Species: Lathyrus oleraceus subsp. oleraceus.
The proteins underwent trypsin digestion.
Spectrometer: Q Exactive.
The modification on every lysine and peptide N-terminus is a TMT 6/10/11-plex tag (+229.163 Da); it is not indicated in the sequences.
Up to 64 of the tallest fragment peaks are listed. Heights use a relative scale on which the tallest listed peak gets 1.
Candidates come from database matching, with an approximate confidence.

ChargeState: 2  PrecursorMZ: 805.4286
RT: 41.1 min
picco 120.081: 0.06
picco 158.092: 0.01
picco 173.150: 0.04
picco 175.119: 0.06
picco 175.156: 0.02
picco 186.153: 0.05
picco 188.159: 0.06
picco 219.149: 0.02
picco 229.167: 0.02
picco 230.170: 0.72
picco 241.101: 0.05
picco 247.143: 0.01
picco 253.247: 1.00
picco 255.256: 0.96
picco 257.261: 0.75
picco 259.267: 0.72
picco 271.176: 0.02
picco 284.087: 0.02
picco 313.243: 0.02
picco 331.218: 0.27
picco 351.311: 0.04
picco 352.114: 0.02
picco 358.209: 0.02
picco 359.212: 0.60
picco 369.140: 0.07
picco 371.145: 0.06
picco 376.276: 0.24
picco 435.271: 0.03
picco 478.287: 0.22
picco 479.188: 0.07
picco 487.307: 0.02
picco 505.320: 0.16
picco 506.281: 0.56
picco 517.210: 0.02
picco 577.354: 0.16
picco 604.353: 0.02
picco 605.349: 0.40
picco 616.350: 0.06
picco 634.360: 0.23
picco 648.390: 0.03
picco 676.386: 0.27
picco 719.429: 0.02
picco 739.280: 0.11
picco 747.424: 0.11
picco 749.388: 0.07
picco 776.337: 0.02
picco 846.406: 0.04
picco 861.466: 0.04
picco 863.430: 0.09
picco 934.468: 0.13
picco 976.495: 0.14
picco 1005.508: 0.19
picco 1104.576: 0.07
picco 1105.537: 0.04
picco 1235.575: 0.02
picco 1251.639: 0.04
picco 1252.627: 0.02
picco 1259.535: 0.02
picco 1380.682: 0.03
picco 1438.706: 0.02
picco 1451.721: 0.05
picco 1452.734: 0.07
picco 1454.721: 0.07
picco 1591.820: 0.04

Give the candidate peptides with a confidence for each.
1. EFVAANDEEK | firm

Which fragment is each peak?
376.276 -> y1, 505.320 -> y2, 634.360 -> y3, 749.388 -> y4, 863.430 -> y5, 934.468 -> y6, 1005.508 -> y7, 1104.576 -> y8, 1251.639 -> y9, 359.212 -> b1, 506.281 -> b2, 605.349 -> b3, 676.386 -> b4, 747.424 -> b5, 861.466 -> b6, 976.495 -> b7, 1105.537 -> b8, 487.307 -> y2-H2O, 616.350 -> y3-H2O, 846.406 -> y5-NH3, 331.218 -> a1, 478.287 -> a2, 577.354 -> a3, 648.390 -> a4, 719.429 -> a5, 219.149 -> internal FV-CO, 247.143 -> internal FV, 120.081 -> imm. F, 230.170 -> cleaved tag